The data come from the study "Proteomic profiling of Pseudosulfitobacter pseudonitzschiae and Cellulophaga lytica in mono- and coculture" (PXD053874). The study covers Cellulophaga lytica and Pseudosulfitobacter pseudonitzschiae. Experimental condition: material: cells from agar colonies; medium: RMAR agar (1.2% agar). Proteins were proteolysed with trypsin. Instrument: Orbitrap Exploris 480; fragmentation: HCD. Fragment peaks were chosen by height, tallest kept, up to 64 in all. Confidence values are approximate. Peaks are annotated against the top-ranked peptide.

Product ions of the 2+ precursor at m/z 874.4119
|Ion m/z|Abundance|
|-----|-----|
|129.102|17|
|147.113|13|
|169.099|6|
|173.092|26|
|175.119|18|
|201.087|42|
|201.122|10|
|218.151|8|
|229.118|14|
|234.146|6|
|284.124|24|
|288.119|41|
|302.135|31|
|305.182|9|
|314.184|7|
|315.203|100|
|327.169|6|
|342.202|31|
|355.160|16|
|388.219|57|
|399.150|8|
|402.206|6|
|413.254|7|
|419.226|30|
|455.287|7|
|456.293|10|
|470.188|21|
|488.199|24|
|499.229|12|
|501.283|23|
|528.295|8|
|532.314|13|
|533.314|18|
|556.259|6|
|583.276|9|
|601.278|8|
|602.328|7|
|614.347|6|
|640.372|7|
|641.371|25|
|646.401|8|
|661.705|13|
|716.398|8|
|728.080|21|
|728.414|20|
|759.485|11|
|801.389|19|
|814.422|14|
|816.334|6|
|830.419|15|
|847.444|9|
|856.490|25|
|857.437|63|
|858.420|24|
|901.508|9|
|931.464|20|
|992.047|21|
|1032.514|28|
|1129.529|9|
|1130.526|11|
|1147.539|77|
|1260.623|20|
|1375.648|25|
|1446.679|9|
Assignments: 147.113 = y1 +K, 218.151 = y2 +A, 315.203 = y3 +P, 501.283 = y4 +W, 602.328 = y5 +T, 830.419 = y7 +NN, 931.464 = y8 +T, 1032.514 = y9 +T, 1147.539 = y10 +D, 1260.623 = y11 +I, 1375.648 = y12 +D, 1446.679 = y13 +A, 201.087 = b2 +AE, 302.135 = b3 +T, 488.199 = b5 +AD, 601.278 = b6 +I, 129.102 = y1-H2O, 201.122 = y2-NH3, 1129.529 = y10-H2O, 284.124 = b3-H2O, 355.160 = b4-H2O, 470.188 = b5-H2O, 583.276 = b6-H2O, 173.092 = a2, 169.099 = int(PA), 229.118 = int(DI), 288.119 = int(TAD), 499.229 = int(NTWP), 1130.526 = y10-H2O isotope
Candidate peptides:
- AETADIDTTNNTWPAK, 99%
Modifications: none
Precursor error: +1.8 ppm
Intensity explained: 55%
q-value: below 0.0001
Source protein: Putative aminopeptidase (Celly_0601, F0RAP3)
Residues: 739-754